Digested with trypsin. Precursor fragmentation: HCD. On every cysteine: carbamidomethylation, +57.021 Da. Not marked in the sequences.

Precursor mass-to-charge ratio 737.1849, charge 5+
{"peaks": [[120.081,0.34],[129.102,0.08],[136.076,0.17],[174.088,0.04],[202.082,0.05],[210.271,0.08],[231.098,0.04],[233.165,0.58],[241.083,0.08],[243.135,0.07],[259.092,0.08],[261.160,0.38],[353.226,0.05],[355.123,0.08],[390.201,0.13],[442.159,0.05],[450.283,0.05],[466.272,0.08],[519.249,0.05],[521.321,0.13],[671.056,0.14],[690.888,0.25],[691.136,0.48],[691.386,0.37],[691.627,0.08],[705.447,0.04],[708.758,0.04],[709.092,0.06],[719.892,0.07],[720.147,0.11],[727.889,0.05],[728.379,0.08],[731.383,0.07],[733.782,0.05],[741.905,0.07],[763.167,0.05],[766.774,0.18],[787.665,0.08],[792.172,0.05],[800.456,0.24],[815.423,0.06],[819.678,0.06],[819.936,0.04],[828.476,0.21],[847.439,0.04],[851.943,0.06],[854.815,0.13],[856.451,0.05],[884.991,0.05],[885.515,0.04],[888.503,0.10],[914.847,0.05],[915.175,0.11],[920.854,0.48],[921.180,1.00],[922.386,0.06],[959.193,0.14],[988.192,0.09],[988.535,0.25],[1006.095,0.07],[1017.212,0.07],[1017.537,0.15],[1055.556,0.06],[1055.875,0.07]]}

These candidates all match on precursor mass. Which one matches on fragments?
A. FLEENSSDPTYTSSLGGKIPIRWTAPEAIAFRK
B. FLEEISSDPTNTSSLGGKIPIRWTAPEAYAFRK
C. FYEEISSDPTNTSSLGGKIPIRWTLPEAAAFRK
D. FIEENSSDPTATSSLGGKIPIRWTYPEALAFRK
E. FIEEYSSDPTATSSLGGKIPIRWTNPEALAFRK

It is A, FLEENSSDPTYTSSLGGKIPIRWTAPEAIAFRK. For the b and y ions, the match counts are 21 for A, 8 for B, 9 for C, 15 for D and 8 for E.

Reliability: 99%
Peaks accounted for:
ion	m/z
y3+	450.283
y4+	521.321
y6+	705.447
y6++	353.226
y8++	466.272
y14++	828.476
y18++	1006.095
y18+++	671.056
y19+++	708.758
y21+++	766.774
y22+++	800.456
y23+++	854.815
y24+++	888.503
y25+++	920.854
y26+++	959.193
y27+++	988.192
y28+++	1017.212
b2+	261.160
b3+	390.201
b4+	519.249
b8+	922.386
y1-H2O+	129.102
a2+	233.165
precursor-NH3^5	733.782
int NS-CO	174.088
int NS	202.082
int EE-CO	231.098
int EE-H2O	241.083
int LE	243.135
int EE	259.092
F immonium	120.081
Y immonium	136.076
y19+++ 13C	709.092
y25+++ 13C	921.180
y27+++ 13C	988.535